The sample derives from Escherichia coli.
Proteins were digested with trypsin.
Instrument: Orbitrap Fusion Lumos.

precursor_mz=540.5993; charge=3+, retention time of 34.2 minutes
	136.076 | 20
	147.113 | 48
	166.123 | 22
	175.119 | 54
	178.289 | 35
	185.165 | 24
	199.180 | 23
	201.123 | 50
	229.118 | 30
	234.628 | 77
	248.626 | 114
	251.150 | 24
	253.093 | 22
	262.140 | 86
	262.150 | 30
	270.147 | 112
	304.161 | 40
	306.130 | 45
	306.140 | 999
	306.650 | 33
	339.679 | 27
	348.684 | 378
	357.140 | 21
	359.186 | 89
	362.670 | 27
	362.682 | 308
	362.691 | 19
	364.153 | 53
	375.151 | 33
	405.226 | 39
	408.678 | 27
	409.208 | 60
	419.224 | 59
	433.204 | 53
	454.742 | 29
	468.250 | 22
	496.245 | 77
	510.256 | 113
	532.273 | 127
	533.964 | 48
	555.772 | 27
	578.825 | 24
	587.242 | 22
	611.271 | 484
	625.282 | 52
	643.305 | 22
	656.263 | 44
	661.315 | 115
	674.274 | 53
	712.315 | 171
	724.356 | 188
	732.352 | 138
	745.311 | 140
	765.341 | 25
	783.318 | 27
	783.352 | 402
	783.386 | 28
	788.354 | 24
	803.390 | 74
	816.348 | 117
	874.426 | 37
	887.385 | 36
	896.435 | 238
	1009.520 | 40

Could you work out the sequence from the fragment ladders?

In neutral form, the 3+ precursor at m/z 540.5993 has a mass of 1618.776 Da.

In the y series, reading runs from the C-terminus and begins at water plus a proton (19.018):
y1 147.113: +128.095 = K
y2 262.140: +115.027 = D
y3 409.208: +147.068 = F
y4 510.256: +101.048 = T
y5 625.282: +115.026 = D
y6 712.315: +87.033 = S
y7 783.352: +71.037 = A
y8 896.435: +113.083 = L/I
y9 1009.520: +113.085 = L/I
Intact peptide (MH+) less the final y ion: 610.26 = a stretch that the mass alone does not identify

b ladder from the N-terminus, baseline proton = 1.007:
b ion 359.186: +358.179 = a stretch that the mass alone does not identify
b ion 496.245: +137.059 = H
b ion 611.271: +115.026 = D
b ion 724.356: +113.085 = L/I

Combined: {358.179}HDLLASDTFDK. These steps give only the mass of each gap. Leu and Ile weigh the same, so both are written L.

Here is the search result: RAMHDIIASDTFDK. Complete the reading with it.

The gap of 358.179 is RAM, calculated 358.179.
Its calculated mass is 1618.777 Da, and the precursor gives 1618.776.

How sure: confident
Annotated peaks:
| m/z | ion |
|---|---|
| 147.113 | y1 |
| 262.140 | y2 |
| 409.208 | y3 |
| 510.256 | y4 |
| 625.282 | y5 |
| 712.315 | y6 |
| 783.352 | y7 |
| 896.435 | y8 |
| 1009.520 | y9 |
| 732.352 | y13++ |
| 359.186 | b3 |
| 496.245 | b4 |
| 248.626 | b4++ |
| 611.271 | b5 |
| 306.140 | b5++ |
| 724.356 | b6 |
| 362.682 | b6++ |
| 419.224 | b7++ |
| 454.742 | b8++ |
| 555.772 | b10++ |
| 765.341 | y7-H2O |
| 468.250 | a4 |
| 201.123 | internal-DI-CO |
| 229.118 | internal-DI |
| 253.093 | internal-HD |
| 364.153 | internal-DTF |
| 375.151 | internal-ASDT |